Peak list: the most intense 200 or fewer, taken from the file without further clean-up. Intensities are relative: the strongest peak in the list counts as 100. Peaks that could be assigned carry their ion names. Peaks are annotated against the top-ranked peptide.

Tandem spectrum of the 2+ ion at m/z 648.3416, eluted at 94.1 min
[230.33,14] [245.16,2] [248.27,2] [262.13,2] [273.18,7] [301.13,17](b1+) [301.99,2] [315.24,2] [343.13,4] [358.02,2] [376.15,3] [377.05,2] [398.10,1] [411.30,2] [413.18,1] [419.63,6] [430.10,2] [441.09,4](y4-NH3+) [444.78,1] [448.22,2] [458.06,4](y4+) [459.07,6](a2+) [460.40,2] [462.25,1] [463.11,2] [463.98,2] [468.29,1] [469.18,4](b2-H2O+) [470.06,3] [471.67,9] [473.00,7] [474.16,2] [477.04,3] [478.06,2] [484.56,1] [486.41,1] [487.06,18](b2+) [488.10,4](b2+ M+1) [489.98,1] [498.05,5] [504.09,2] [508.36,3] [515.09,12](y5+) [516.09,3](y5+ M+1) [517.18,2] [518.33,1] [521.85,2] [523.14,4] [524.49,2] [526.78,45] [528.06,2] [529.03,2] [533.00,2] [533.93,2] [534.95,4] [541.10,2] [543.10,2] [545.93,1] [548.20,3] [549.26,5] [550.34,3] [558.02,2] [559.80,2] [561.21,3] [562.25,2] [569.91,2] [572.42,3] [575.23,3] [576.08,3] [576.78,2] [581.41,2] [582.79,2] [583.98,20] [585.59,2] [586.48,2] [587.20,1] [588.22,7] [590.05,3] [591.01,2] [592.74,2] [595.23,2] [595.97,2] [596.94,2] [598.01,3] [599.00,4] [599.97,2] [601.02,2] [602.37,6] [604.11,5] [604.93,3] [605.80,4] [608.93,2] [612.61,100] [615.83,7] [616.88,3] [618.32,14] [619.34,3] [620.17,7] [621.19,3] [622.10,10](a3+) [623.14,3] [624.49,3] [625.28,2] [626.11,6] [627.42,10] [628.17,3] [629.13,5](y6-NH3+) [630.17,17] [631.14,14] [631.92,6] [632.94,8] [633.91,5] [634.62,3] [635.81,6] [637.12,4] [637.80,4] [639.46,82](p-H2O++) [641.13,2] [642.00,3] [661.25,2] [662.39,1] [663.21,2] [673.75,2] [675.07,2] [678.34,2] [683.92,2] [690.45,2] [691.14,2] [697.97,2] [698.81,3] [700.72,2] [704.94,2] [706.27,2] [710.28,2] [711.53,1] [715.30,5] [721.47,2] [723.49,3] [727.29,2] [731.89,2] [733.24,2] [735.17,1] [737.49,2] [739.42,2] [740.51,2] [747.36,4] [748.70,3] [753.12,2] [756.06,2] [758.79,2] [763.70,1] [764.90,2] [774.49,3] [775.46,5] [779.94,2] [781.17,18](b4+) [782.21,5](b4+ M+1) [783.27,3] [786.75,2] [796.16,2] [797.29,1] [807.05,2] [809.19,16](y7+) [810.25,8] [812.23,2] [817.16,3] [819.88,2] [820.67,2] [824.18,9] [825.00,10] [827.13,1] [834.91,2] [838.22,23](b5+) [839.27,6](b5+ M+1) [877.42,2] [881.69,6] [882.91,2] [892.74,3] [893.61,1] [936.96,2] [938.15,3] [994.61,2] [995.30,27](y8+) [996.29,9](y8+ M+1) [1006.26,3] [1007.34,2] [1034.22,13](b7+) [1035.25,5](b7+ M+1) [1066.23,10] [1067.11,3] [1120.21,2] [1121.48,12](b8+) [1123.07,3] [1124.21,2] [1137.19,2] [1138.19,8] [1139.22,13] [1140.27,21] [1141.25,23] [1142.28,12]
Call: (+229.16)-AWYMGPVSR
Probability: 0.95
Mods: a TMT 6/10/11-plex tag on the N-terminus
Chemical formula: C57[13C]4H91N14[15N]O14S
Precursor error: -0.7 ppm
Cleavages seen: 6 of 8
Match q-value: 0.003
Protein match: Crk-like protein (CRKL, P46109)
Protein positions: 13-21
Taxon: Homo sapiens
Measured neutral mass: 1294.669 Da
Order not fixed by the main ion series: Y3-M4, P6-V7

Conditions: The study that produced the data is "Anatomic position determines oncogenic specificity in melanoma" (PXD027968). Organism: Homo sapiens. The sample: strain: WM3918; material: melanoma cells; genotype: CRKL overexpression; extract: anti-V5 immunoprecipitation; multiplexed groups: V5-tagged CRKL bait (6 replicates) and untagged CRKL control (5 replicates). Proteins were digested with trypsin. Spectra were recorded on Orbitrap Fusion Lumos using CID fragmentation. Fragment masses are of low resolution, good to about 0.5 m/z.